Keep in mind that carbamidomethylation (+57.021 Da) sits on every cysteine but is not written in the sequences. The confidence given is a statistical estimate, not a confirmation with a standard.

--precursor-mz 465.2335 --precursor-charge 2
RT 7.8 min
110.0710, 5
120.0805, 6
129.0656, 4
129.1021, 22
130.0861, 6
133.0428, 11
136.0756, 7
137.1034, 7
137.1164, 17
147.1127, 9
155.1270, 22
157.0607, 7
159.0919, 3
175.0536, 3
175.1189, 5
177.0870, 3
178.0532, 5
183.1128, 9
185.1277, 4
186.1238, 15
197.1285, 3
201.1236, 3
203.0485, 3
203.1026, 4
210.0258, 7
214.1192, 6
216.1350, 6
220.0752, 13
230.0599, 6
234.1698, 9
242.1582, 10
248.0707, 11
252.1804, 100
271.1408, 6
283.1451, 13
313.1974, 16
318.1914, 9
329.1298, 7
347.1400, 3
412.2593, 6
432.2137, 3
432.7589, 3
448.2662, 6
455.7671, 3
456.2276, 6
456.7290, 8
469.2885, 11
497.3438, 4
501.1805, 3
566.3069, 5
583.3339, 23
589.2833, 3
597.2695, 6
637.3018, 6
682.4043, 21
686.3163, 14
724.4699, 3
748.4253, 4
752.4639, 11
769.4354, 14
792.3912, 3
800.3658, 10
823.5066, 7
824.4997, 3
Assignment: CSVNGVASK[+8.0142], secure, 99%
PTMs: a heavy SILAC label on K9; Theoretical neutral mass: 928.4528 Da; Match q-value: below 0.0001; From protein: Methylcrotonoyl-CoA carboxylase subunit alpha, mitochondrial (MCCC1, Q96RQ3); Taxon: Homo sapiens; Neutral mass: 928.452 Da; Order not shown by the fragments: none
Peak annotations:
110.0710, 5 [?]
120.0805, 6 [?]
129.0656, 4 [?]
129.1021, 22 [?]
130.0861, 6 [?]
133.0428, 11 [a1]
136.0756, 7 [?]
137.1034, 7 [?]
137.1164, 17 [y1-H2O]
147.1127, 9 [?]
155.1270, 22 [y1]
157.0607, 7 [?]
159.0919, 3 [?]
175.0536, 3 [?]
175.1189, 5 [?]
177.0870, 3 [?]
178.0532, 5 [?]
183.1128, 9 [?]
185.1277, 4 [?]
186.1238, 15 [?]
197.1285, 3 [?]
201.1236, 3 [?]
203.0485, 3 [?]
203.1026, 4 [?]
210.0258, 7 [?]
214.1192, 6 [?]
216.1350, 6 [?]
220.0752, 13 [a2]
230.0599, 6 [b2-H2O]
234.1698, 9 [?]
242.1582, 10 [y2]
248.0707, 11 [b2]
252.1804, 100 [?]
271.1408, 6 [VNG internal]
283.1451, 13 [?]
313.1974, 16 [y3]
318.1914, 9 [?]
329.1298, 7 [b3-H2O]
347.1400, 3 [b3]
412.2593, 6 [y4]
432.2137, 3 [?]
432.7589, 3 [?]
448.2662, 6 [?]
455.7671, 3 [?]
456.2276, 6 [parent-H2O 2+]
456.7290, 8 [parent-NH3 2+]
469.2885, 11 [y5]
497.3438, 4 [?]
501.1805, 3 [b5-NH3]
566.3069, 5 [y6-NH3]
583.3339, 23 [y6]
589.2833, 3 [?]
597.2695, 6 [?]
637.3018, 6 [?]
682.4043, 21 [y7]
686.3163, 14 [?]
724.4699, 3 [?]
748.4253, 4 [?]
752.4639, 11 [?]
769.4354, 14 [y8]
792.3912, 3 [?]
800.3658, 10 [?]
823.5066, 7 [?]
824.4997, 3 [?]

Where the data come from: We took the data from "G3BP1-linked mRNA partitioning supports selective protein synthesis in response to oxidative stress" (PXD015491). Organism(s): Homo sapiens. Conditions of this sample: strain: PC-3; material: cells; extract: streptavidin pull-down of APEX-biotinylated proteins; silac mix: light empty-vector APEX control and heavy APEX-G3BP1. The digesting enzyme was trypsin. Acquisition: HCD on Orbitrap Fusion Lumos.